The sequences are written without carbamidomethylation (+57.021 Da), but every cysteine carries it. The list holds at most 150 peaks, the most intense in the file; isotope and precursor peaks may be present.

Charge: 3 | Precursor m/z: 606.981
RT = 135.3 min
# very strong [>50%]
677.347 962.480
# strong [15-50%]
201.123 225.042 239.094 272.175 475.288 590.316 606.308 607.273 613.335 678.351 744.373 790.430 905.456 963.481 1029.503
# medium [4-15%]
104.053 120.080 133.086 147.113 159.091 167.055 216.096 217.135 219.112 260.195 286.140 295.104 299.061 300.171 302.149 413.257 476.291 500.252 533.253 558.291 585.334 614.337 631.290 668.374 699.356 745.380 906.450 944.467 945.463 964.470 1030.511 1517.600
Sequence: WLLAEMLGDLSDSQLK 99%
Modified residues: none | Molecular formula: C81H131N19O26S | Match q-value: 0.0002 | From protein: Eukaryotic translation initiation factor 3 subunit K (EIF3K, Q9UBQ5) | Taxon: Homo sapiens
Fragment annotation:
147.113 y1
260.195 y2
475.288 y4
590.316 y5
677.347 y6
790.430 y7
905.456 y8
962.480 y9
300.171 b2
413.257 b3
613.335 b5
744.373 b6
1029.503 b9
944.467 y9-H2O
272.175 a2
201.123 internal-LS
216.096 internal-SQ
286.140 internal-LGD
104.053 imm M
159.091 imm W
476.291 y4 isotope
614.337 b5 isotope
678.351 y6 isotope
745.380 b6 isotope
945.463 y9-H2O isotope
963.481 y9 isotope
1030.511 b9 isotope

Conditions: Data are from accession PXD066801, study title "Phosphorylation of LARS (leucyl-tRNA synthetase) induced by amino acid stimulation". Sample from Homo sapiens. Recorded for this sample: strain: HEK293T; material: cells; genotype: overexpression of FLAG-tagged LARS; extract: anti-FLAG affinity purification, in-gel digest of LARS band. The proteins had been digested by trypsin. The peptides were measured on Orbitrap Eclipse.